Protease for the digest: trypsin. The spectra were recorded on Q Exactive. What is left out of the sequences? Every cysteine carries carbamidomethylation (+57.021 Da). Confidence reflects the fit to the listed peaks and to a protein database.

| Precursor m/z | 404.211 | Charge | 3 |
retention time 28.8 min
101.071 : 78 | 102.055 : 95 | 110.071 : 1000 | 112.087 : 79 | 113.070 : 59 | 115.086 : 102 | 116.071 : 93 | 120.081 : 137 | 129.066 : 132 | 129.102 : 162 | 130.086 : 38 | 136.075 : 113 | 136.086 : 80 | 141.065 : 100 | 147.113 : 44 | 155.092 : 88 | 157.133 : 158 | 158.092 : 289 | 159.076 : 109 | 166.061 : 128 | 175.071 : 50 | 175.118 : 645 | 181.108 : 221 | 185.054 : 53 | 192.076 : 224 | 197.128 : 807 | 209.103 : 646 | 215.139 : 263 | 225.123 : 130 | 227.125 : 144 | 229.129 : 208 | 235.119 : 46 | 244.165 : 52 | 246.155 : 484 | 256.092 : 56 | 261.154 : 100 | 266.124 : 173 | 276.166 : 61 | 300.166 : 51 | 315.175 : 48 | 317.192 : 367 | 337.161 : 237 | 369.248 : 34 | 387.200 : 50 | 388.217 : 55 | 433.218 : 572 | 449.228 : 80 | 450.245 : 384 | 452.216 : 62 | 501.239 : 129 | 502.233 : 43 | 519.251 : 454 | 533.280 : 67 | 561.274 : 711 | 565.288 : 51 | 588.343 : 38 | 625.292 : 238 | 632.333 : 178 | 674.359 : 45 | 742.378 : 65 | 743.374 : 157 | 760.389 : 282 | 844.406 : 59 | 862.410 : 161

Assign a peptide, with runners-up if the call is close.
ELAHQLDSAAR, very strong

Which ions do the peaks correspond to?
imm(Q) at 101.071 | a1+ at 102.055 | imm(H) at 110.071 | imm(R-NH3) at 112.087 | int SA-H2O at 141.065 | y1-NH3+ at 158.092 | int SA at 159.076 | y1+ at 175.118 | int AH-CO at 181.108 | int AH at 209.103 | a2+ at 215.139 | b2-H2O+ at 225.123 | y2-NH3+ at 229.129 | y2+ at 246.155 | int HQ at 266.124 | y3-NH3+ at 300.166 | y3+ at 317.192 | int AHQ at 337.161 | y4-NH3+ at 387.200 | b4-H2O+ at 433.218 | y8++ at 449.228 | int LAHQ at 450.245 | y5-H2O+ at 501.239 | y5+ at 519.251 | b5-H2O+ at 561.274 | y6+ at 632.333 | b6-H2O+ at 674.359 | y7-H2O+ at 742.378 | y7+ at 760.389

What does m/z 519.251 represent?
The peak at m/z 519.251 is the ion y5+, which here means the last 5 residues (DSAAR), charge 1+.

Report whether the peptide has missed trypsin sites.
Missed cleavages: none.

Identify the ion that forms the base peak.
The peak at m/z 110.071 is assigned to imm(H), which represents the immonium ion of histidine.

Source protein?
Small ribosomal subunit protein bS20 (rpsT, A0AA87NT69, Treponema medium), residues 53 to 63.